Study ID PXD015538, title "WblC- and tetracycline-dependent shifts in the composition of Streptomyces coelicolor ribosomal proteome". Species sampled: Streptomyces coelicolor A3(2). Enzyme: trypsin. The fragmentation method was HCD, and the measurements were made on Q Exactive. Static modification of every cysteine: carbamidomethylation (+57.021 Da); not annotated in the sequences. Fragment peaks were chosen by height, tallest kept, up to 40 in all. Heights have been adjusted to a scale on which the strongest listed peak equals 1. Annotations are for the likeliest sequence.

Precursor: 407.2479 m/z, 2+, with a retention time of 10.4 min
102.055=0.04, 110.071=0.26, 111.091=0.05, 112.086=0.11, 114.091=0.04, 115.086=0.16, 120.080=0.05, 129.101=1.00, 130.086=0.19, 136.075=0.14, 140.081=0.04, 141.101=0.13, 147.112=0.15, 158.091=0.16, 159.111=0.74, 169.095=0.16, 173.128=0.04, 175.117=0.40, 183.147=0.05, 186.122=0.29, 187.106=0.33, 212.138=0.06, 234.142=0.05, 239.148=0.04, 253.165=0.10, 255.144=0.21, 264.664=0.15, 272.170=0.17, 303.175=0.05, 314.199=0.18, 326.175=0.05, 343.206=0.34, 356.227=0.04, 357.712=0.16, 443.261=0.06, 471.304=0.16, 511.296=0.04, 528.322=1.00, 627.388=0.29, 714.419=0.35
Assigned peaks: 112.09: immonium R-NH3 | 158.09: y1-NH3 | 159.11: a2 | 169.10: b2-H2O | 175.12: y1 | 186.12: int(GK) | 187.11: b2 | 255.14: y2-NH3 | 264.66: y5++ | 272.17: y2 | 314.20: y6++ | 343.21: y3 | 356.23: int(VGKA) | 357.71: y7++ | 471.30: y4 | 511.30: y5-NH3 | 528.32: y5 | 627.39: y6 | 714.42: y7
Match: VSVGKAPR
Est. probability: 0.99
PTMs: none; Error: -6.9 ppm; Bonds covered: 7 of 7; From protein: Exopolysaccharide phosphotransferase SCO2594 (SCO2594, Q9L1I2); Termini: one end was not made by the enzyme